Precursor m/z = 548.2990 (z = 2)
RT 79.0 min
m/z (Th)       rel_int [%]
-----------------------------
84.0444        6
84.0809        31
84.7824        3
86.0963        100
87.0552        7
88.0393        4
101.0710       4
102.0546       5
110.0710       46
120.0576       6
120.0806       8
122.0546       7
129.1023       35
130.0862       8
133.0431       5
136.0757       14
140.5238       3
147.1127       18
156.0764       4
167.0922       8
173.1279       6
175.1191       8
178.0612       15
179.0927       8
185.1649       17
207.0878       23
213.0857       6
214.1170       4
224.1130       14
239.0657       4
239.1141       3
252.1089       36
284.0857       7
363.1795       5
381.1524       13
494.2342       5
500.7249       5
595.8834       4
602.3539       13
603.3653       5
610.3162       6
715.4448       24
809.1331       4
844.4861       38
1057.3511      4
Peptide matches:
1. [+57.0215]-GHELLNSLR (25%)
2. GH[+57.0215]ELLNSLR (25%)
Same sequence; the site is what is uncertain.
Neutral mass: 1094.583 Da
What each peak is (top candidate):
86.0963	imm(L/I)
110.0710	imm(H)
844.4861	y7+
252.1089	b2+
715.4448	y6+
224.1130	a2+
381.1524	b3+
175.1191	y1+
87.0552	a1+
84.0444	imm(E-H2O)
494.2342	b4+
102.0546	imm(E)

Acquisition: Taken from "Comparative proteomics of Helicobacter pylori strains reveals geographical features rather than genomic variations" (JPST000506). Sample details: organism: Helicobacter pylori. The protease here was trypsin.